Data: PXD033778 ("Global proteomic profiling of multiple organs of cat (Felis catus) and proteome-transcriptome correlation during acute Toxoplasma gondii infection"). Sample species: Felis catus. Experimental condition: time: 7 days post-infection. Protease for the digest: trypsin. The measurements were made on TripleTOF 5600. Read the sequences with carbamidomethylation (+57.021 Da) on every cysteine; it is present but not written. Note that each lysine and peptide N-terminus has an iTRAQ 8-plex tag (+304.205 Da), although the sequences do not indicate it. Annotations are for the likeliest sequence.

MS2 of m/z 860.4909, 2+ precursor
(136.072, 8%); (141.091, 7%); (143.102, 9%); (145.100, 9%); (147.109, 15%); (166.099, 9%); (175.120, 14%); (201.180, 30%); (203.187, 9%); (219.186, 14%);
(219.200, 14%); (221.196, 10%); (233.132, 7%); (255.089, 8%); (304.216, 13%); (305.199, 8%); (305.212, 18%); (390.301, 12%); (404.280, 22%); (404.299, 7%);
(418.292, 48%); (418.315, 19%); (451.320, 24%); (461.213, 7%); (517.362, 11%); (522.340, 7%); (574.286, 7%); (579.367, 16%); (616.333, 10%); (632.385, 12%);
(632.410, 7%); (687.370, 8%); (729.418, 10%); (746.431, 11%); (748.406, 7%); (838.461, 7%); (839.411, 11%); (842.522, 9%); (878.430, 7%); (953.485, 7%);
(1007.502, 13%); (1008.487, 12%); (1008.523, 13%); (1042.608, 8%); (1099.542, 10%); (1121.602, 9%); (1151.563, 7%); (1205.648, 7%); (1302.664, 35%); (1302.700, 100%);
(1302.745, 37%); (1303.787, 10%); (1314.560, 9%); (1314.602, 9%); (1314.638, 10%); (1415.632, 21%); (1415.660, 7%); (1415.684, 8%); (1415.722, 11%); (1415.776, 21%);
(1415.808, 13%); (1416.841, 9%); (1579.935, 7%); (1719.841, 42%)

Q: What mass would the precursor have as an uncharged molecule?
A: 1718.967 Da, calculated as (m/z − 1.00728) × 2.

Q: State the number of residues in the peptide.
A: It has 12 residues.

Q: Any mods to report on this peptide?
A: No, nothing to report.

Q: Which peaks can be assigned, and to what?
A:
- 1302.700: y11
- 418.292: b1
- 305.212: tag ion
- 175.120: y1
- 390.301: a1
- 729.418: y6
- 616.333: y5
- 1416.841: b10
- 842.522: y7
- 687.370: PYAELL internal
- 1042.608: y9
- 1205.648: y10
- 574.286: PYAEL internal

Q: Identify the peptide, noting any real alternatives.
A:
* LPYAELLALQER [probable]

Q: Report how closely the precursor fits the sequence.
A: Compared with the calculated m/z (860.5010), the error amounts to -11.7 ppm.

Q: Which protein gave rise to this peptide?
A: lipoyl(octanoyl) transferase (LIPT2, A0ABI7YBS1), residues 72 to 83.

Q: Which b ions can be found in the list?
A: b1 and b10.

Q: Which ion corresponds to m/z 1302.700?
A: For m/z 1302.700, the assignment is y11: the last 11 residues (PYAELLALQER), charge 1+.